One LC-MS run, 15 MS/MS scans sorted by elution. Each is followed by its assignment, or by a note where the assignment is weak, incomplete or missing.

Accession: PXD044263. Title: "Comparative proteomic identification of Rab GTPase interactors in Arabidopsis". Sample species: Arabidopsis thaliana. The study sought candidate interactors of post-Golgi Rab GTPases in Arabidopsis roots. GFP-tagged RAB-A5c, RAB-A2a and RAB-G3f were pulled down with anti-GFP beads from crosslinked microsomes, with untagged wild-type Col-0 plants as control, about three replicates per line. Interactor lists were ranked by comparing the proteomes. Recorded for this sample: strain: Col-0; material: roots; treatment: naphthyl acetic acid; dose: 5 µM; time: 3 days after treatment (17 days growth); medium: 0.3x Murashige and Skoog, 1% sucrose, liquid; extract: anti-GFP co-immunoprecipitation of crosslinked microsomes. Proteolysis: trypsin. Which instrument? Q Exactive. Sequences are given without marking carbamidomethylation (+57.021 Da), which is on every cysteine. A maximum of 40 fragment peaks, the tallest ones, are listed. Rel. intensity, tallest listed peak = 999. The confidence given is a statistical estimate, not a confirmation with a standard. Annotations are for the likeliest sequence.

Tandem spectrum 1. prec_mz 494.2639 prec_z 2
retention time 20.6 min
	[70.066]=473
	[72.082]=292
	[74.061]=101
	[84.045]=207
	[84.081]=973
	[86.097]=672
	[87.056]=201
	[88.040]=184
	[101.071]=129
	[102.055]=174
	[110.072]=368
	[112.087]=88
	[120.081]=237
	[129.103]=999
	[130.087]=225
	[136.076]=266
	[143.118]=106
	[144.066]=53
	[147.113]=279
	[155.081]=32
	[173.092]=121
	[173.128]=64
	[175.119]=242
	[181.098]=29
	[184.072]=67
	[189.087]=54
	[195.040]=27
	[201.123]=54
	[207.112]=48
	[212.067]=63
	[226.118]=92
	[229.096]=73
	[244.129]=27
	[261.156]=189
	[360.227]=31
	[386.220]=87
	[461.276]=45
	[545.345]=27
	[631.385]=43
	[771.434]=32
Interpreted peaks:
  147.113 y1+
  261.156 y2+
  360.227 y3+
  461.276 y4+
  631.385 y6+
  229.096 b2+
  129.103 y1-H2O+
  130.087 y1-NH3+
  244.129 y2-NH3+
  212.067 b2-NH3+
  87.056 a1+
  72.082 imm(V)
  74.061 imm(T)
  84.045 imm(Q-NH3)
  84.081 imm(K-NH3)
  86.097 imm(L/I)
  101.071 imm(Q)
Rank 1: NNQGLTVNK
Probability: 99%

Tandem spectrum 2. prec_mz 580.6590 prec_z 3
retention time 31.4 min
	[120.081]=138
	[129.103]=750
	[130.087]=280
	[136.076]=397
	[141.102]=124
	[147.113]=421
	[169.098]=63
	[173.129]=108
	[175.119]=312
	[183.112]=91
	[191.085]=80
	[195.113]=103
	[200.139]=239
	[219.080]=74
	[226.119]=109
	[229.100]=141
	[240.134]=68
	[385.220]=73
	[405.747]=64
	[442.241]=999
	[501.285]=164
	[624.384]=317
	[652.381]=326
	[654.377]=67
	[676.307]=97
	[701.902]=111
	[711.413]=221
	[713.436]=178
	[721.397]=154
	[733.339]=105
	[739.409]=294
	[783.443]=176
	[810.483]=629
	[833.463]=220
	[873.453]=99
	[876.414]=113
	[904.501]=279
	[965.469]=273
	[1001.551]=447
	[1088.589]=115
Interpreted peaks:
  147.113 y1+
  833.463 y7+
  904.501 y8+
  1001.551 y9+
  501.285 y9++
  1088.589 y10+
  385.220 b3+
  442.241 b4+
  652.381 b6+
  739.409 b7+
  129.103 y1-H2O+
  130.087 y1-NH3+
  120.081 b2-NH3++
  721.397 b7-H2O+
  624.384 a6+
  711.413 a7+
  141.102 internal PA-CO
  169.098 internal PA
  226.119 internal PAG
  136.076 imm(Y)
Rank 1: RVEGPISPAGNRPVYK
Probability: 90%

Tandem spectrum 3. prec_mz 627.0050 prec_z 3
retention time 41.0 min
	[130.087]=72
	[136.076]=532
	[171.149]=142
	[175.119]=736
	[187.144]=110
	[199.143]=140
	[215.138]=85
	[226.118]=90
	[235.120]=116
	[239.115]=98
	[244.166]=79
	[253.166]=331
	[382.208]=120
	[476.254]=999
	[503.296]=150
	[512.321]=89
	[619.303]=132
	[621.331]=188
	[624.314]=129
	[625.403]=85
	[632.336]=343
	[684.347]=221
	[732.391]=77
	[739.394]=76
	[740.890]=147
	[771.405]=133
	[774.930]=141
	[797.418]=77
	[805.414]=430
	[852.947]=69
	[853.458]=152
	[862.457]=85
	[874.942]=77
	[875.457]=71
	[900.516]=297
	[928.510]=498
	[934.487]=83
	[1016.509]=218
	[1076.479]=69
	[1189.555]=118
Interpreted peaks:
  175.119 y1+
  503.296 y4+
  632.336 y5+
  476.254 y7++
  684.347 y11++
  740.890 y12++
  805.414 y13++
  512.321 b4+
  625.403 b5+
  928.510 b8+
  739.394 b12++
  852.947 b14++
  771.405 y6-NH3+
  874.942 y14-NH3++
  253.166 b2-NH3+
  382.208 b3-NH3+
  900.516 a8+
  621.331 prec-NH3+++
  136.076 imm(Y)
Rank 1: LRELISSEYRETVQR
Probability: 99%

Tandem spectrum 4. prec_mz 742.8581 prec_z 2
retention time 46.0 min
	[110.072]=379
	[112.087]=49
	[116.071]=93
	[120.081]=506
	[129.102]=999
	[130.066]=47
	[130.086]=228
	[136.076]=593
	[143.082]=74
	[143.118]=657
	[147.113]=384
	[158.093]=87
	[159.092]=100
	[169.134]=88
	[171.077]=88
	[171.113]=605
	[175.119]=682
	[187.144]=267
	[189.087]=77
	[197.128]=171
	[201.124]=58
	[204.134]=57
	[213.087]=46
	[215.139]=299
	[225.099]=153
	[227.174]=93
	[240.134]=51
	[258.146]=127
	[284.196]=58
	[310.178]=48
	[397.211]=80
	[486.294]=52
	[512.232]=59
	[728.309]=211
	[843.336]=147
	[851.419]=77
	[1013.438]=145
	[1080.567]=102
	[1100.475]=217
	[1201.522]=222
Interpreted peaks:
  147.113 y1+
  310.178 y2+
  397.211 y3+
  512.232 y4+
  728.309 y6+
  843.336 y7+
  1013.438 y9+
  1100.475 y10+
  1201.522 y11+
  171.113 b2+
  284.196 b3+
  129.102 y1-H2O+
  130.086 y1-NH3+
  143.118 a2+
  171.077 internal TS-H2O
  187.144 internal LT-CO
  189.087 internal TS
  197.128 internal LT-H2O
  215.139 internal LT
  240.134 internal SGL-H2O
  258.146 internal SGL
  136.076 imm(Y)
Rank 1: AVLTSGLDSEDSYK
Probability: 99%

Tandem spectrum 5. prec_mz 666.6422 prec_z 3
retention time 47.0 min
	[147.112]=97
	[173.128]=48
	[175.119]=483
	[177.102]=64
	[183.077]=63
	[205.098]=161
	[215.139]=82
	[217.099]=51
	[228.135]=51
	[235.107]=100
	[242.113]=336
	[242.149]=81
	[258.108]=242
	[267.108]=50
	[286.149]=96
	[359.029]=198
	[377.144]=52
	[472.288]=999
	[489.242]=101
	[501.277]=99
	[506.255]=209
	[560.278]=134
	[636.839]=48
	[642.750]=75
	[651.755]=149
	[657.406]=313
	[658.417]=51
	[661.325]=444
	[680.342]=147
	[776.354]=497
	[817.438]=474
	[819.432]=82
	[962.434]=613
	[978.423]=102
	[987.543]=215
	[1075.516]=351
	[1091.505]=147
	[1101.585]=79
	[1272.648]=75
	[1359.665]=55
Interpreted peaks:
  175.119 y1+
  472.288 y4+
  657.406 y6+
  817.438 y7+
  987.543 y9+
  1101.585 y10+
  1272.648 y12+
  1359.665 y13+
  680.342 y13++
  205.098 b2+
  377.144 b4+
  228.135 y4-NH3++
  177.102 a2+
  217.099 internal FS-H2O
  235.107 internal FS
Rank 1: FGGDDFSGNNGLCGKPLSR
Probability: 99%

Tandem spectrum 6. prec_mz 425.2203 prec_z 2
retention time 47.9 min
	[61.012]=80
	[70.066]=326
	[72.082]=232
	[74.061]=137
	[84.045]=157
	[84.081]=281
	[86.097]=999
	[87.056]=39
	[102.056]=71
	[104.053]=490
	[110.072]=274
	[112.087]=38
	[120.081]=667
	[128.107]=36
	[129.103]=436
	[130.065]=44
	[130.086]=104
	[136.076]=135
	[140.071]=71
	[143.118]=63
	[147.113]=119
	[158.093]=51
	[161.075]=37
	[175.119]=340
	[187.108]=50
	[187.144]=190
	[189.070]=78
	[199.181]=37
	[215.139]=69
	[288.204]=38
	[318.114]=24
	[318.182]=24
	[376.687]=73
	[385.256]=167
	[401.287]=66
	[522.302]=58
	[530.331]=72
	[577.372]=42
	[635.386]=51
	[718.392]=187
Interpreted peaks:
  175.119 y1+
  288.204 y2+
  401.287 y3+
  530.331 y4+
  718.392 y6+
  189.070 b2+
  158.093 y1-NH3+
  161.075 a2+
  318.114 internal GME
  84.045 imm(E-H2O)
  86.097 imm(L/I)
  102.056 imm(E)
  104.053 imm(M)
  112.087 imm(R-NH3)
Rank 1: MGMELLR
Probability: 99%

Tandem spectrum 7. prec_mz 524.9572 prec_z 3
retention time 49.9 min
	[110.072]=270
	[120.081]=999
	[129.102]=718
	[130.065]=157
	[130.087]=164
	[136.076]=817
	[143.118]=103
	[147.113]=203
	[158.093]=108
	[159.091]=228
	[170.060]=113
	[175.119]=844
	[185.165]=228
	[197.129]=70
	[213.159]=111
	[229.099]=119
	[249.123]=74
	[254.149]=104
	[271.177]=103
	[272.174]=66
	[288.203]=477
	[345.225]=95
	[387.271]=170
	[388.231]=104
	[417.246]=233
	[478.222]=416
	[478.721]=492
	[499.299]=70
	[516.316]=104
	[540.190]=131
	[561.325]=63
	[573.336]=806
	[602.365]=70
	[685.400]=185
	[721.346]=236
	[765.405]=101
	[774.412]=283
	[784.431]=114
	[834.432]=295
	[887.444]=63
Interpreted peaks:
  175.119 y1+
  288.203 y2+
  387.271 y3+
  516.316 y4+
  573.336 y5+
  887.444 b8+
  158.093 y1-NH3+
  271.177 y2-NH3+
Rank 1: KIVDSTENLGEVLR
Probability: 90%

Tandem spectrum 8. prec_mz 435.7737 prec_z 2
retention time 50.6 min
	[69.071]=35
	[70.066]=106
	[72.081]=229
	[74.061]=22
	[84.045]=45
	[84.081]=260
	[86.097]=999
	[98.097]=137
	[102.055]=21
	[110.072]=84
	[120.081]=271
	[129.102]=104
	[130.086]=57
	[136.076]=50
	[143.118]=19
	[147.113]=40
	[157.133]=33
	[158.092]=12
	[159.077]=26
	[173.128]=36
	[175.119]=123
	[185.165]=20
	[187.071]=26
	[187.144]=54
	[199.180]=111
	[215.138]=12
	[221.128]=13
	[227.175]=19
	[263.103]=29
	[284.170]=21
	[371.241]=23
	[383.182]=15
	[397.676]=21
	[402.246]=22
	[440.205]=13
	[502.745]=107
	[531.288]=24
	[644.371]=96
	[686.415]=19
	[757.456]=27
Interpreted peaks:
  175.119 y1+
  402.246 y3+
  531.288 y4+
  644.371 y5+
  757.456 y6+
  227.175 b2+
  158.092 y1-NH3+
  199.180 a2+
  84.045 imm(E-H2O)
  86.097 imm(L/I)
  102.055 imm(E)
Rank 1: LLLELNR
Probability: 25%
Alternative assignments: LLLEINR (confidence 25%); LLIEINR (confidence 25%); ILLELNR (confidence 25%)
The I/L forms fit the peaks equally well.

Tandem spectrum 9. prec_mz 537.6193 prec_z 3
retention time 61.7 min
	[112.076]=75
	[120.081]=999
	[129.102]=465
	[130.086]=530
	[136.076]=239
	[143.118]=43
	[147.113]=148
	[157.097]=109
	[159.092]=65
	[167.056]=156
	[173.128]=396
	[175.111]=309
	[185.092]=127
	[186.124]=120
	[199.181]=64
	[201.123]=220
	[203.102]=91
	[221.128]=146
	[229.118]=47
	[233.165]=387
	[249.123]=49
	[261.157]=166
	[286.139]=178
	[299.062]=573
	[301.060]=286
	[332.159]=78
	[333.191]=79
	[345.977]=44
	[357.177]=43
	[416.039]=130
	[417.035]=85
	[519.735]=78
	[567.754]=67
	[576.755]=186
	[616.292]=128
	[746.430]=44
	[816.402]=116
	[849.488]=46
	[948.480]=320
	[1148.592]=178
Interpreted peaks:
  147.113 y1+
  333.191 y2+
  746.430 y6+
  948.480 y8+
  1148.592 y10+
  203.102 b2+
  129.102 y1-H2O+
  130.086 y1-NH3+
  185.092 b2-H2O+
  332.159 b3-H2O+
  175.111 a2+
  120.081 imm(F)
  159.092 imm(W)
Rank 1: TTFISLSDDGKIWK
Probability: 90%

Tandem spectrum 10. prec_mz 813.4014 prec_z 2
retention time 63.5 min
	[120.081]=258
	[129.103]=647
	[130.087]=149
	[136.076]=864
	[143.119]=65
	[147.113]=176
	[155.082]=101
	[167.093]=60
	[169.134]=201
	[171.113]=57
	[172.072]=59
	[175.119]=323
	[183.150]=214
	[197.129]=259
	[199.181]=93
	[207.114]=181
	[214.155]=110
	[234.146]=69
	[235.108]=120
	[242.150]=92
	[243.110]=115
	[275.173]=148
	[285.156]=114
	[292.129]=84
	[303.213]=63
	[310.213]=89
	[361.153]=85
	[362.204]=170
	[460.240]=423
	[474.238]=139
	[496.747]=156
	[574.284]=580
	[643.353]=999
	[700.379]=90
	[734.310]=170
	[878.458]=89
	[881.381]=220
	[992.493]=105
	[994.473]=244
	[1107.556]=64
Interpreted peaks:
  147.113 y1+
  275.173 y3+
  362.204 y4+
  574.284 y6+
  734.310 y7+
  881.381 y8+
  994.473 y9+
  1107.556 y10+
  235.108 b2+
  292.129 b3+
  129.103 y1-H2O+
  130.087 y1-NH3+
  207.114 a2+
  172.072 internal GN
  243.110 internal AGN
  285.156 internal GNL
  120.081 imm(F)
  136.076 imm(Y)
Rank 1: YAGNLIIFCPDSAGK
Probability: 99%

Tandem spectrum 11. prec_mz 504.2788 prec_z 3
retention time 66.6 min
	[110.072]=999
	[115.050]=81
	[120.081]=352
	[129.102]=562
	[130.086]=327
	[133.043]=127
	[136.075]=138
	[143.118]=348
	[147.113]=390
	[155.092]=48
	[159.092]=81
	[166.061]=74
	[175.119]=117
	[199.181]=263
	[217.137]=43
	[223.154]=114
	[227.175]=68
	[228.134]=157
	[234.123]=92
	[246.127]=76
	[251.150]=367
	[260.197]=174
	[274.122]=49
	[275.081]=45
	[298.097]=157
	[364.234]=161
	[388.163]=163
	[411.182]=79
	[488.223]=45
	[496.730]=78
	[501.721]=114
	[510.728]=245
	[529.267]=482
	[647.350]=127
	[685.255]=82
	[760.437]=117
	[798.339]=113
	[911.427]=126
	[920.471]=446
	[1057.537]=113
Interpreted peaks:
  147.113 y1+
  260.197 y2+
  647.350 y5+
  760.437 y6+
  920.471 y7+
  1057.537 y8+
  529.267 y8++
  115.050 b2+
  228.134 b3+
  129.102 y1-H2O+
  130.086 y1-NH3+
  199.181 internal IL-CO
  223.154 internal LH-CO
  227.175 internal IL
  246.127 internal CL-CO
  251.150 internal LH
  274.122 internal CL
  275.081 internal NC
  298.097 internal HC
  364.234 internal LLH
  388.163 internal CLN
  411.182 internal LHC
  110.072 imm(H)
  133.043 imm(C(cam))
Rank 1: GGILLHCLNCLLK
Probability: 99%

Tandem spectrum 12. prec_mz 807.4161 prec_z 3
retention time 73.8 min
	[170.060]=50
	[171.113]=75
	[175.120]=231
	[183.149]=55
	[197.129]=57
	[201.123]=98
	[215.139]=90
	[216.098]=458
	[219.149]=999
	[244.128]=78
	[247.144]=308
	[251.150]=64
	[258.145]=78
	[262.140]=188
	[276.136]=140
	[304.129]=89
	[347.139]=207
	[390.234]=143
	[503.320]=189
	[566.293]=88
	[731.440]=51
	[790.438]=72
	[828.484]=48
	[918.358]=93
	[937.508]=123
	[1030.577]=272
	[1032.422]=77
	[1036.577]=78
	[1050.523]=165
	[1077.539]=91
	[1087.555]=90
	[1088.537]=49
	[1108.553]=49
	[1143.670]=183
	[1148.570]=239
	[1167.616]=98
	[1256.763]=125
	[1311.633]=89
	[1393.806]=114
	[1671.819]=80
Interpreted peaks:
  262.140 y2+
  390.234 y3+
  503.320 y4+
  731.440 y6+
  1030.577 y9+
  1143.670 y10+
  1256.763 y11+
  1393.806 y12+
  1087.555 y20++
  247.144 b2+
  244.128 y2-H2O+
  1671.819 b16-H2O+
  219.149 a2+
  171.113 internal VA
  251.150 internal HL
Rank 1: FVADGSGEYTHLLGLELDLKDK
Probability: 90%

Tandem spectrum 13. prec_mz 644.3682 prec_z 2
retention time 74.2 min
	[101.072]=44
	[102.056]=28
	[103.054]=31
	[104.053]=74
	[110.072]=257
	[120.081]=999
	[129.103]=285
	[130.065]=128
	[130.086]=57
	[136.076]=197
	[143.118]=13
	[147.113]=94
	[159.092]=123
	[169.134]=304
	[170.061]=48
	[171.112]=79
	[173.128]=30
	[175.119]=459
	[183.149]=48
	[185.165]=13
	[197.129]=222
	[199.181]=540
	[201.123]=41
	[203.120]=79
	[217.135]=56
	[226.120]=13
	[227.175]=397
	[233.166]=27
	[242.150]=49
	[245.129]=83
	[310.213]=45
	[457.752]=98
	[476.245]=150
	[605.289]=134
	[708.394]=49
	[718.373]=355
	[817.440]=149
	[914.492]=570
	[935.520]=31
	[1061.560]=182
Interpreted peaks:
  175.119 y1+
  476.245 y4+
  605.289 y5+
  718.373 y6+
  817.440 y7+
  914.492 y8+
  457.752 y8++
  1061.560 y9+
  227.175 b2+
  199.181 a2+
  169.134 internal PV-CO
  197.129 internal PV
  217.135 internal FP-CO
  245.129 internal FP
  310.213 internal PVL
  102.056 imm(E)
  120.081 imm(F)
Rank 1: ILFPVLESVDR
Probability: 99%

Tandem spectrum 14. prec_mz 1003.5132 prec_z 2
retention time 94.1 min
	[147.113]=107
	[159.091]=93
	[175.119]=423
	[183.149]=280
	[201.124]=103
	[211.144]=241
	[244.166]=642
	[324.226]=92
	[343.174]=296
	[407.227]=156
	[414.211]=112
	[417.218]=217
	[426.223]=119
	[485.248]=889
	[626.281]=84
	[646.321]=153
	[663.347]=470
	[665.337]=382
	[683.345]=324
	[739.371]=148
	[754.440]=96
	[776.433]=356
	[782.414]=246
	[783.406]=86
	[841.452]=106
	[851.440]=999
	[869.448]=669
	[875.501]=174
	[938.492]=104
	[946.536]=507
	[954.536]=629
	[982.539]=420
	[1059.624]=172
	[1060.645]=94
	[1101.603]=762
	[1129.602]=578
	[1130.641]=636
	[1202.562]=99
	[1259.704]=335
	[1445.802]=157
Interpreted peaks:
  175.119 y1+
  663.347 y5+
  776.433 y6+
  875.501 y7+
  946.536 y8+
  1059.624 y9+
  1259.704 y11+
  646.321 y5-NH3+
  159.091 imm(W)
Rank 1: GSDLSTWEAIAVLPYLDR
Probability: 99%

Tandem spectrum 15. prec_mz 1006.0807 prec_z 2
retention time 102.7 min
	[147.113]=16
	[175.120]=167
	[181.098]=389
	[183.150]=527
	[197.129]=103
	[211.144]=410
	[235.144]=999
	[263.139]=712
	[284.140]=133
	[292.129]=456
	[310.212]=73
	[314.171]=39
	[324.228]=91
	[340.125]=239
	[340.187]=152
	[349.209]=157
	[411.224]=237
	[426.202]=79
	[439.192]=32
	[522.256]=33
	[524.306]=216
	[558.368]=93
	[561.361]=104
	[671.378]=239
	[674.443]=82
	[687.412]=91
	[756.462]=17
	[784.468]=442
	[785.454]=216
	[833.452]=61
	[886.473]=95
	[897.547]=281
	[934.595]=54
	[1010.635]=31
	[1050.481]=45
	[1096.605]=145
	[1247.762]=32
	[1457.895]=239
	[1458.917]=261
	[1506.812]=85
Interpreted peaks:
  147.113 y1+
  349.209 y3+
  561.361 y5+
  674.443 y6+
  934.595 y8+
  1247.762 y11+
  1457.895 y13+
  263.139 b2+
  426.202 b3+
  784.468 y14-H2O++
  235.144 a2+
  314.171 internal IEA
  340.187 internal PIE
  411.224 internal PIEA
  524.306 internal PIEAL
  671.378 internal PIEALF
Rank 1: YVYQPIEALFLLLVTTK
Probability: 99%